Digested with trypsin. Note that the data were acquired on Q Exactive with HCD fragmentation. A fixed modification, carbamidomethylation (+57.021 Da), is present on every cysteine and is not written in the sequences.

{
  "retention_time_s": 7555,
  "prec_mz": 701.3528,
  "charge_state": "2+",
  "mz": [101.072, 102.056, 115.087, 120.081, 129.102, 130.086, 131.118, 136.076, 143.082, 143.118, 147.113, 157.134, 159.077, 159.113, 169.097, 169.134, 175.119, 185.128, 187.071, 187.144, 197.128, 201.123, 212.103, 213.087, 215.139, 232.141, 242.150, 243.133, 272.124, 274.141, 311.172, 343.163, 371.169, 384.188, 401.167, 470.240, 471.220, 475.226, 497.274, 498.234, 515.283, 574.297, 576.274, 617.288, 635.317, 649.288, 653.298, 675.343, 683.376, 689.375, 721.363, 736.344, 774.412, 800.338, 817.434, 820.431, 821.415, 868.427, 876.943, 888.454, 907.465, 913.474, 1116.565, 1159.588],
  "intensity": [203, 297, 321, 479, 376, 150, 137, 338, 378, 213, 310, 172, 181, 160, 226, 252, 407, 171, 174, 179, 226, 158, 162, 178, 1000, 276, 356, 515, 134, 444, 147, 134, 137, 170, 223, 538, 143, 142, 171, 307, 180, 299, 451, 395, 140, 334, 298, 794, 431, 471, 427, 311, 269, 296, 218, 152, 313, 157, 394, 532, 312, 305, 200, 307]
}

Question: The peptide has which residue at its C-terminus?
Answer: That is arginine (R).

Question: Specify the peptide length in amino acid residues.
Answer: Residue count: 14.

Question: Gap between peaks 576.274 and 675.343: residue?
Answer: Gap of 99.069 observed, consistent with residue mass 99.068 for valine (V).

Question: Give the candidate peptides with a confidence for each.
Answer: ADVDLNVVTAGDGR
Match probability: 99%

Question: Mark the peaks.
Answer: y1 at 175.12; y2 at 232.14; y5 at 475.23; y6 at 576.27; y7 at 675.34; y8 at 774.41; y9 at 888.45; y11 at 1116.57; b2 at 187.07; b4 at 401.17; a2 at 159.08